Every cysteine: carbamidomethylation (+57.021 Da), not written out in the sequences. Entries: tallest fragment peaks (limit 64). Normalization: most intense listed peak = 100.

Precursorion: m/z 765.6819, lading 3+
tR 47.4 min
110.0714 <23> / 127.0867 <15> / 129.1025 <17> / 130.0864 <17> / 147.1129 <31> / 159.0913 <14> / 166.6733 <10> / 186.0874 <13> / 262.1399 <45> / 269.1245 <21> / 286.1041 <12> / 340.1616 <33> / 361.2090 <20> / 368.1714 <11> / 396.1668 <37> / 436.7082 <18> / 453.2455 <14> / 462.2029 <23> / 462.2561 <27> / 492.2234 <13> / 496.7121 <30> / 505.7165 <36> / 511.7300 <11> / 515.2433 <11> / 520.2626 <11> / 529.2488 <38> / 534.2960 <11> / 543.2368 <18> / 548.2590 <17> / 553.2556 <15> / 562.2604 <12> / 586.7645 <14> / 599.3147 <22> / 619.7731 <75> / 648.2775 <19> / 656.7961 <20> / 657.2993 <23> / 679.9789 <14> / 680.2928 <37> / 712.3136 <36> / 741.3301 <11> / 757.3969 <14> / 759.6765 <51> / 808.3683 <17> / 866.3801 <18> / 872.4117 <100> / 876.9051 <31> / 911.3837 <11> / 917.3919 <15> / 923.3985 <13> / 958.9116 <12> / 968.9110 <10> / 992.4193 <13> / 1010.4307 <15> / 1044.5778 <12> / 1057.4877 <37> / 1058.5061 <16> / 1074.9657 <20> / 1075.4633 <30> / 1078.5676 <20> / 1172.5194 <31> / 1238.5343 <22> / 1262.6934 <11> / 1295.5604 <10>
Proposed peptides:
* (-17.03)-QFHFHWGSLDGQGSEHTVDK - confident, 99%
Mods: cyclisation to pyroglutamate on the N-terminus
Chemical formula: C103H139N29O32
Error: +4.3 ppm
Intensity explained: 78%
Protein match: Carbonic anhydrase 2 (CA2, P00918)
Neutral mass: 2294.024 Da
Fragment matches:
147.11,y1
262.14,y2
361.21,y3
462.26,y4
599.31,y5
872.41,y8
436.71,y8++
1057.49,y10
529.25,y10++
1172.52,y11
586.76,y11++
808.37,y15++
876.91,y16++
396.17,b3
543.24,b4
680.29,b5
866.38,b6
923.40,b7
462.20,b7++
1010.43,b8
505.72,b8++
562.26,b9++
1238.53,b10
619.77,b10++
1295.56,b11
648.28,b11++
712.31,b12++
917.39,b16++
1074.97,b19++
129.10,y1-H2O
130.09,y1-NH3
492.22,y9-NH3++
992.42,b8-H2O
496.71,b8-H2O++
553.26,b9-H2O++
958.91,b17-H2O++
368.17,a3
515.24,a4
759.68,prec-H2O+++
186.09,internal GQ
110.07,Imm-H
159.09,Imm-W
1075.46,b19++ isotope

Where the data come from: Sample: Homo sapiens. Fragmentation = HCD.